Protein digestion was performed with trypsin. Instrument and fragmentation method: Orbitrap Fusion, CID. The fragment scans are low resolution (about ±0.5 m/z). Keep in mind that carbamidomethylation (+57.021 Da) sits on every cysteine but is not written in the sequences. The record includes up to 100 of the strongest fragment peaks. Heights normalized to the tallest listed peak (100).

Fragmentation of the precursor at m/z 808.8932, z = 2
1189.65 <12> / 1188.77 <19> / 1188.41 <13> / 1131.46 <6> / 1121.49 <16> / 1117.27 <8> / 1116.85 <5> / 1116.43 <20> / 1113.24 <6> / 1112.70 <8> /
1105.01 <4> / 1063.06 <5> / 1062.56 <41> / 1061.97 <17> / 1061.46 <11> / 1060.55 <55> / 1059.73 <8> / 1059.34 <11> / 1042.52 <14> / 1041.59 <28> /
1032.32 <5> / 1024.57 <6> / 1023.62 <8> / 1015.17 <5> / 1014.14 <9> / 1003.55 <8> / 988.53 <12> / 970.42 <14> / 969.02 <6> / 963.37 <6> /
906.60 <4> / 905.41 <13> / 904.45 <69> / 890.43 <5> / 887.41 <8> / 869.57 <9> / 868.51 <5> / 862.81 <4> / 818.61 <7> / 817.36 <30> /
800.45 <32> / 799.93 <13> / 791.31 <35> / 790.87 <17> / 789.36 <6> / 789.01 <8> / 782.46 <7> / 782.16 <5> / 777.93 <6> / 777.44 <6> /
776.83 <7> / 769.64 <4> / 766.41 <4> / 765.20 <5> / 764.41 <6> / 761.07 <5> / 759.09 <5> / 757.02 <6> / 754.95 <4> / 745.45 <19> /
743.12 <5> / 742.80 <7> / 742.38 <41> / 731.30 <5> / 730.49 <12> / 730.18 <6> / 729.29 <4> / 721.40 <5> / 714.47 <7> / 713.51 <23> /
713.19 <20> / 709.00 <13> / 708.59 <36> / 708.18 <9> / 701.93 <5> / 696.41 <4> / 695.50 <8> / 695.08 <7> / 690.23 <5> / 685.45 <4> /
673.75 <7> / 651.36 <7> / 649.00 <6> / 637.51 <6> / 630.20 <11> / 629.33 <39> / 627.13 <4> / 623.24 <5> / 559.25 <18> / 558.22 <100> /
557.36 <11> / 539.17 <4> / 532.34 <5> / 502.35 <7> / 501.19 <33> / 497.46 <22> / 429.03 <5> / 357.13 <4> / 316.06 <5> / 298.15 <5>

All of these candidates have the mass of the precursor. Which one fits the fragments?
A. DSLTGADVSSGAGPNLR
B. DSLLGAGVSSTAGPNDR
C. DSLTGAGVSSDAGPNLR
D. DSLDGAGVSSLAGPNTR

B. b and y ions matched in the spectrum: 6 for A, 21 for B, 7 for C and 5 for D.

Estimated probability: 99%
Ion assignments: b3-H2O at 298.15 | b3 at 316.06 | y4 at 501.19 | b6 at 557.36 | y5 at 558.22 | y5 iso1 at 559.25 | y6 at 629.33 | y6 iso1 at 630.20 | b8-H2O at 695.50 | b8-H2O iso1 at 696.41 | y15^2+ at 708.18 | b8 at 713.51 | b8 iso1 at 714.47 | y7 at 730.49 | y7 iso1 at 731.30 | b9-H2O at 782.46 | precursor-H2O^2+ at 799.93 | y8 at 817.36 | b10-H2O at 869.57 | b10 at 887.41 | y9 at 904.45 | y9 iso1 at 905.41 | b11-H2O at 970.42 | b11 at 988.53 | y10 at 1003.55 | b12-H2O at 1041.59 | b12-H2O iso1 at 1042.52 | y11 at 1060.55 | y11 iso1 at 1061.46 | b13 at 1116.43 | y12 at 1131.46 | y13 at 1188.77 | y13 iso1 at 1189.65